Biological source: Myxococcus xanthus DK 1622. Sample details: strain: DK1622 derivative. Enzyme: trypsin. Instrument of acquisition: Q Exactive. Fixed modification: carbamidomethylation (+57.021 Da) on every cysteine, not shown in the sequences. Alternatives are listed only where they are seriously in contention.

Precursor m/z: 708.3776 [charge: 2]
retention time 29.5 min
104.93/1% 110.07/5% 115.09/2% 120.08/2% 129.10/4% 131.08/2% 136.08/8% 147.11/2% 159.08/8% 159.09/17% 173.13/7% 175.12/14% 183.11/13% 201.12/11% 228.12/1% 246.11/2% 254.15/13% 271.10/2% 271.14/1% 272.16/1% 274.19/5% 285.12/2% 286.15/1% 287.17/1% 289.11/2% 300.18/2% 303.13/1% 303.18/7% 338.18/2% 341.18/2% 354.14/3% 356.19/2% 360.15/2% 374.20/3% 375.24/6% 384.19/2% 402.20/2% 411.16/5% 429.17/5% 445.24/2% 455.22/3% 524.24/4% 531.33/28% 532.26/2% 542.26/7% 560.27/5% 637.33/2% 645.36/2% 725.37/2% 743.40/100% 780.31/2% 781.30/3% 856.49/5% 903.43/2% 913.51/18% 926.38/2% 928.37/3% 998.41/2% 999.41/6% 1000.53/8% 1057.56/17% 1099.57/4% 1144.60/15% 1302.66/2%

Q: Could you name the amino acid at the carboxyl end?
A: Arginine, symbol R.

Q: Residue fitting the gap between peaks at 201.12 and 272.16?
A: Peak-to-peak difference 71.04; matches alanine (A), residue mass 71.04.

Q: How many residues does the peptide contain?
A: 15 amino acid residues.

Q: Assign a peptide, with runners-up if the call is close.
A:
1) LSASGSGIPDGVTVR (confident)

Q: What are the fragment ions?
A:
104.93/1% [?] 110.07/5% [?] 115.09/2% [?] 120.08/2% [?] 129.10/4% [?] 131.08/2% [internal-SA-CO] 136.08/8% [?] 147.11/2% [?] 159.08/8% [internal-SA] 159.09/17% [?] 173.13/7% [a2] 175.12/14% [y1] 183.11/13% [b2-H2O] 201.12/11% [b2] 228.12/1% [?] 246.11/2% [internal-SAS] 254.15/13% [b3-H2O] 271.10/2% [?] 271.14/1% [?] 272.16/1% [b3] 274.19/5% [y2] 285.12/2% [?] 286.15/1% [?] 287.17/1% [?] 289.11/2% [internal-SGSG] 300.18/2% [?] 303.13/1% [internal-SASG] 303.18/7% [?] 338.18/2% [?] 341.18/2% [b4-H2O] 354.14/3% [?] 356.19/2% [?] 360.15/2% [?] 374.20/3% [?] 375.24/6% [y3] 384.19/2% [?] 402.20/2% [?] 411.16/5% [?] 429.17/5% [?] 445.24/2% [?] 455.22/3% [?] 524.24/4% [?] 531.33/28% [y5] 532.26/2% [?] 542.26/7% [b7-H2O] 560.27/5% [b7] 637.33/2% [?] 645.36/2% [?] 725.37/2% [?] 743.40/100% [y7] 780.31/2% [?] 781.30/3% [?] 856.49/5% [y8] 903.43/2% [?] 913.51/18% [y9] 926.38/2% [?] 928.37/3% [?] 998.41/2% [?] 999.41/6% [?] 1000.53/8% [y10] 1057.56/17% [y11] 1099.57/4% [?] 1144.60/15% [y12] 1302.66/2% [y14]